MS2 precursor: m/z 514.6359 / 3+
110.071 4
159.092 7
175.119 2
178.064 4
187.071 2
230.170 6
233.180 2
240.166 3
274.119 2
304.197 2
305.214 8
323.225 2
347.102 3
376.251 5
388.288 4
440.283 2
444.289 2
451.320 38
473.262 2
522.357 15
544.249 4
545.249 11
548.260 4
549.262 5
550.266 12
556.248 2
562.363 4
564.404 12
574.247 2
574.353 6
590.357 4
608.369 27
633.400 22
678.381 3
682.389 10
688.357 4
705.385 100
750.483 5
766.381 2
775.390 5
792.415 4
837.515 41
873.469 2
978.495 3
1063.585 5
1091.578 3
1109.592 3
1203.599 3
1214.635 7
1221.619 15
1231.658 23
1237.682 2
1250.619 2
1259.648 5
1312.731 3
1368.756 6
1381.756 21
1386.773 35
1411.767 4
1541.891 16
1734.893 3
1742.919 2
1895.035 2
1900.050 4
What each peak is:
705.385  b_3
837.515  y_4
451.320  y_1
1541.891  precursor
564.404  y_2
305.214  intact tag
159.092  imm. W
775.390  b_4-NH3
1063.585  a_6
750.483  y_3
562.363  a_2
792.415  b_4
590.357  b_2
688.357  b_3-NH3
1091.578  b_6
978.495  b_5
274.119  internal SW
Candidates, best first:
  (+304.21)-REDSWLK(+304.21), 98%
Formula: C57[13C]14H114N14[15N]4O19 | Error: -0.0 ppm | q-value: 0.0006 | From protein: Glioblastoma amplified sequence (Nipsnap2, Q5RK08) | Location: 36-42 | Observed mass: 1540.886 Da | Peptide ends: one end was not made by the enzyme

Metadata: The material is from Rattus norvegicus. Sample conditions: material: hippocampus; time: young adult (8 weeks old at start); tmt mix: ethanol gavage and water gavage rats; fraction: 4. The digestion used trypsin. Instrument = Q Exactive HF.